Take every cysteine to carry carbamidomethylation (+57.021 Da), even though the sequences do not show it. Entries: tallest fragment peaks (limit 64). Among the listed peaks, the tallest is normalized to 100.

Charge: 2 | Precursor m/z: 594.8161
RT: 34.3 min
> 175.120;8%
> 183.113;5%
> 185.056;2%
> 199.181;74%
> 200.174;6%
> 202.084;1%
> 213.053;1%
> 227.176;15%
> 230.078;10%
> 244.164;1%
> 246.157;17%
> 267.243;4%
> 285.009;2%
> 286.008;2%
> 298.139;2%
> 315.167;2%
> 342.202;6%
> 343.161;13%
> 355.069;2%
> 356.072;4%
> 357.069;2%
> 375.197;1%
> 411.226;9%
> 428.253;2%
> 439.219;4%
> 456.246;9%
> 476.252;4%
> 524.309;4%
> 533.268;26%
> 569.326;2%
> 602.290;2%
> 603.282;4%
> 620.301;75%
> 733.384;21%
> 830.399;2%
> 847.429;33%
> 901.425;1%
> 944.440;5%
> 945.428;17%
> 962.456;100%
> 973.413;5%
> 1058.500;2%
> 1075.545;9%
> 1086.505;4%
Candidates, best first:
1) LIDNLSGTEAR	near certain
Elemental formula: C49H85N15O19
Calculated mass: 1187.6146 Da
Error: +2.5 ppm
Bond coverage: 10 of 10
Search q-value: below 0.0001
From protein: Kinesin (BruAb1_1029, Q57DA5)
Protein positions: 908-918
Protein's organism: Brucella abortus
Ion assignments: 175.120 y1, 199.181 a2, 202.084 internal DN-CO, 227.176 b2, 230.078 internal DN, 246.157 y2, 315.167 internal NLS, 342.202 b3, 343.161 internal IDN, 375.197 y3, 428.253 a4, 439.219 b4-NH3, 456.246 b4, 476.252 y4, 533.268 y5, 569.326 b5, 602.290 y6-H2O, 603.282 y6-NH3, 620.301 y6, 733.384 y7, 830.399 y8-NH3, 847.429 y8, 944.440 y9-H2O, 945.428 y9-NH3, 962.456 y9, 1075.545 y10

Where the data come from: This sample is of Brucella abortus origin. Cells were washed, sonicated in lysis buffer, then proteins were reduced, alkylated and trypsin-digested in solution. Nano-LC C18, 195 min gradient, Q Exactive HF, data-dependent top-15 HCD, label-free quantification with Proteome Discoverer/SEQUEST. Sample conditions: strain: 104-M; material: cells. Cleavage enzyme: trypsin.